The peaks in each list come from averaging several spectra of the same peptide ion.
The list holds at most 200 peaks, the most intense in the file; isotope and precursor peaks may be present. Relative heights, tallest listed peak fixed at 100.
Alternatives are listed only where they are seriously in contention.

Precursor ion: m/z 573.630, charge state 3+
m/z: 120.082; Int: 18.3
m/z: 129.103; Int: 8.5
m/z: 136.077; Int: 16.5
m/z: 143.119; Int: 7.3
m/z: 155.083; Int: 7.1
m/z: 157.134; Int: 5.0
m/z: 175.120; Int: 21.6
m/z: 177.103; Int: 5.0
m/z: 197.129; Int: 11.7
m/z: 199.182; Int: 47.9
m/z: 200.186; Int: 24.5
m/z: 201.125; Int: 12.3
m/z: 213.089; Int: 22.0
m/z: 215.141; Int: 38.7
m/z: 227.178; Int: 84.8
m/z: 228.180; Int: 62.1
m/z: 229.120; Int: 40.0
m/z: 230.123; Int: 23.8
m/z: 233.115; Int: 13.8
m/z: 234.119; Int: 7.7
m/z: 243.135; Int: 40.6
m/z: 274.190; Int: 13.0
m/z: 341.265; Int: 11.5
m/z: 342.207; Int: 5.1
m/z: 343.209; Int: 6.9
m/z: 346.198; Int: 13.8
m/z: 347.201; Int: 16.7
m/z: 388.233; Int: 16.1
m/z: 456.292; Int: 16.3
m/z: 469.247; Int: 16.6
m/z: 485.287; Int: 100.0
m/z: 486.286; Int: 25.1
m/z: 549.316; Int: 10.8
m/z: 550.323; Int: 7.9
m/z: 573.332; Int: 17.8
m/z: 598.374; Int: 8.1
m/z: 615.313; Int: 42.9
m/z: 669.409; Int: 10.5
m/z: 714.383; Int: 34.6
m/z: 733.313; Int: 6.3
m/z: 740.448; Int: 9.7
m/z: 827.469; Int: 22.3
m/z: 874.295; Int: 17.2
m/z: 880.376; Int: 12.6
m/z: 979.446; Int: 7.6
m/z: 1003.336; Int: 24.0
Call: FPETFEEVAALPGVGR 0.99
Modified residues: none; Elemental formula: C79H119N19O24; Calculated monoisotopic mass: 1717.8675 Da; Backbone bonds with an ion: 7 of 15; Protein: Adenine DNA glycosylase (mutY, P17802); Organism: Escherichia coli; Residues the ladder does not order: F1-E7, G13-G15
Labelled peaks: 120.082 [immonium F], 175.120 [y1], 388.233 [y4], 485.287 [y5], 486.286 [y5 iso1], 598.374 [y6], 669.409 [y7], 733.313 [internal-PETFEE], 740.448 [y8], 880.376 [b7], 979.446 [b8]

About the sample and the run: The sample was sourced from Escherichia coli. Fragmentation used: HCD.